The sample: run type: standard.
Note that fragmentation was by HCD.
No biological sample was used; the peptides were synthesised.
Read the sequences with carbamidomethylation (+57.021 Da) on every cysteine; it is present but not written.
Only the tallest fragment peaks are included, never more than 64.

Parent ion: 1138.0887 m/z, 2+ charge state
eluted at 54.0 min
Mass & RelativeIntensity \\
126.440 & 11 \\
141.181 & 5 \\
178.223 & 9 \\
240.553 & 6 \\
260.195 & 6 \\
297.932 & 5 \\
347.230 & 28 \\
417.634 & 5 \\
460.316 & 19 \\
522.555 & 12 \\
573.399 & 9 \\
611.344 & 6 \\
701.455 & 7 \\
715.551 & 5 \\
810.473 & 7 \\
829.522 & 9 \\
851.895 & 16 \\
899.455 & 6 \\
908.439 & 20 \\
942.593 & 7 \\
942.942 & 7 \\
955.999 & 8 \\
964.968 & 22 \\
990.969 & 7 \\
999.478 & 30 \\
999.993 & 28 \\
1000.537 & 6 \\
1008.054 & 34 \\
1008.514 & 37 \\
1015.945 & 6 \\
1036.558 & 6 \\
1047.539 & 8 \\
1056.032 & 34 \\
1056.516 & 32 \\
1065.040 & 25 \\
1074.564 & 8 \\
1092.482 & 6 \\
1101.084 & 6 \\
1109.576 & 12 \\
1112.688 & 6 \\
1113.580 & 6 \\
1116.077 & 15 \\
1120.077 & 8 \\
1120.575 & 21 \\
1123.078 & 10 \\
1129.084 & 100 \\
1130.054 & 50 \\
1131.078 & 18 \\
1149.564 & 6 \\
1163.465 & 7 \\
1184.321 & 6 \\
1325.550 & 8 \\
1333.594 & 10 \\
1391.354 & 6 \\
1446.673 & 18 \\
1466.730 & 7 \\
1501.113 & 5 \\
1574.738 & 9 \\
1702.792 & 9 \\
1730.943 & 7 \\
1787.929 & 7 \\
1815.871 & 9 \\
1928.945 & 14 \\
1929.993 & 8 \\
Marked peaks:
mz,ion
260.195,y2
347.230,y3
460.316,y4
573.399,y5
701.455,y6
829.522,y7
851.895,b18++
908.439,b19++
942.593,y8
964.968,b20++
999.478,b21-H2O++
999.993,b21-NH3++
1008.054,y21++
1008.514,b21++
1056.032,b22-H2O++
1056.516,b22-NH3++
1065.040,b22++
1112.688,y10
1129.084,parent-H2O++
1163.465,b13
1333.594,b15
1446.673,b16
1574.738,b17
1702.792,b18
1815.871,b19
1928.945,b20
Sequence: MEREGSGGSGGSAGLLQQILSLK
Match confidence: 0.90
Monoisotopic mass: 2274.1638 Da
Precursor mass error: -0.4 ppm
Bonds covered: 10 of 22
Order not shown by the fragments: M1-E2, R3-A13, G14-L15